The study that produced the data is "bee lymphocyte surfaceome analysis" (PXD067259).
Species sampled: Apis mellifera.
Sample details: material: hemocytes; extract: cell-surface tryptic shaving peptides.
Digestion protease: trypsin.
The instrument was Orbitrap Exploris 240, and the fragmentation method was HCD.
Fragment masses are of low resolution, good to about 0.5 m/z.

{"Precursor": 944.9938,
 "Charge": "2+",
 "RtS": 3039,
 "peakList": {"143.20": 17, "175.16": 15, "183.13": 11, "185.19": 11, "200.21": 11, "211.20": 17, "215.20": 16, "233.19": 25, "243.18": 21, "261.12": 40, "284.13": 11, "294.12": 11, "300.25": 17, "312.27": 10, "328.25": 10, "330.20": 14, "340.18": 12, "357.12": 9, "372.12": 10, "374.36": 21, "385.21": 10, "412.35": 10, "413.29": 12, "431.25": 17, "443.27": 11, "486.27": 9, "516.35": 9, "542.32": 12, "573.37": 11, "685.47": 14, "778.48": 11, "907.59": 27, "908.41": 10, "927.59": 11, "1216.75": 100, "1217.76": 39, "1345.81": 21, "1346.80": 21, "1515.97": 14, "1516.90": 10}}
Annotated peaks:
y1 +R 175.16
y7 778.48
y8 +E 907.59
y11 +PLV 1216.75
y12 +E 1345.81
y14 +GI 1515.97
b2 +ME 261.12
b3 +L 374.36
b4 +G 431.25
b2-H2O 243.18
b4-H2O 413.29
a2 233.19
a5 516.35
y8 M+1 908.41
y11 M+1 1217.76
y12 M+1 1346.80
y14 M+1 1516.90
Best match: MELGIEPLVETAANVFR (99%)
Modified residues: none; Elemental formula: C84H137N21O26S; Calculated monoisotopic mass: 1887.9764 Da; Error: -1.8 ppm; Explained intensity: 60%; Backbone bonds with an ion: 8 of 16